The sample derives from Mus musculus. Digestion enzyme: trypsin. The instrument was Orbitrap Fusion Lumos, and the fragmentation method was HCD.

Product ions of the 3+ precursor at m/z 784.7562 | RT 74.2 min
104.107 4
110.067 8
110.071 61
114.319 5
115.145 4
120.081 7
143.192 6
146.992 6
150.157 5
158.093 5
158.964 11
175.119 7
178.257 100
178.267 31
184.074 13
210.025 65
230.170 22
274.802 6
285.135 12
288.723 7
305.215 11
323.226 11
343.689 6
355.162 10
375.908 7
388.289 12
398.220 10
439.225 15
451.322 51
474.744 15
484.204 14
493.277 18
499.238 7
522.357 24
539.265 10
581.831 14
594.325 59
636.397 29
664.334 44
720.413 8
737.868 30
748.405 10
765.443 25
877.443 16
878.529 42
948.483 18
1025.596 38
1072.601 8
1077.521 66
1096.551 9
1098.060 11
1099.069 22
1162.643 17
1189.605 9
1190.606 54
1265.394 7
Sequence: (tmtpro)-GMTPGEAEIHFLENAK(tmtpro) (prob. 99%)
Elemental formula: C92[13C]14H168N22[15N]4O31S | Calculated mass: 2351.2441 Da | Matched intensity: 59% | Backbone bonds with an ion: 13 of 15 | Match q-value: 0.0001 | Protein match: Band 4.1-like protein 1 (Epb41l1, Q9Z2H5) | Location: 263-278 | Measured neutral mass: 2351.247 Da | Stretches of unproven order: G1-M2, P4-G5
Peaks accounted for:
110.071 imm. H
120.081 imm. F
285.135 internal HF
305.215 whole tag
355.162 internal PGEA
398.220 internal IHF
451.322 y1
484.204 internal PGEAE
493.277 b2
522.357 y2
581.831 y7^2+
594.325 b3
636.397 y3
664.334 b10^2+
737.868 b11^2+
748.405 b5
765.443 y4
877.443 b6
878.529 y5
948.483 b7
1025.596 y6
1077.521 b8
1162.643 y7
1190.606 b9